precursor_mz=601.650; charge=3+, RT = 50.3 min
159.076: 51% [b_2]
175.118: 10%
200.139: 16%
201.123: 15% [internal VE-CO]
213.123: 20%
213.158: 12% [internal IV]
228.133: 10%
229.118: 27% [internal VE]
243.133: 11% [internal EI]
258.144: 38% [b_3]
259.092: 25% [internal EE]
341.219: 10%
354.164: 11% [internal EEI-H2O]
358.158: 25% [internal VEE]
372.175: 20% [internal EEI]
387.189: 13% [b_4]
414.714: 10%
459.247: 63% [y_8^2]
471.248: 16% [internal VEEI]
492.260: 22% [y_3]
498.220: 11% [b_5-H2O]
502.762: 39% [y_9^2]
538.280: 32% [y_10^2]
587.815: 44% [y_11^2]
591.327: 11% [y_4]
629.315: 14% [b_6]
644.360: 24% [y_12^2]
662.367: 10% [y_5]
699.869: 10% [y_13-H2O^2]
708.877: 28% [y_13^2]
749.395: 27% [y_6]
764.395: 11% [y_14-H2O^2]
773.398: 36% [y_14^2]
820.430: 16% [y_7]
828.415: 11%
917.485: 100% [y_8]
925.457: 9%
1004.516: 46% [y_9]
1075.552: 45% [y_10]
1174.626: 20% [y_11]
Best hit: SAVEEIVASPASAVC(+57.02)K(+57.02)K (confidence 65%) or SAVEEIVASPASAVC(+57.02)KK(+57.02) (confidence 10%) or anything else (confidence 25%)
The site of the modification is ambiguous.

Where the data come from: Organism of origin: Arabidopsis thaliana. Peptides were generated by digestion with trypsin.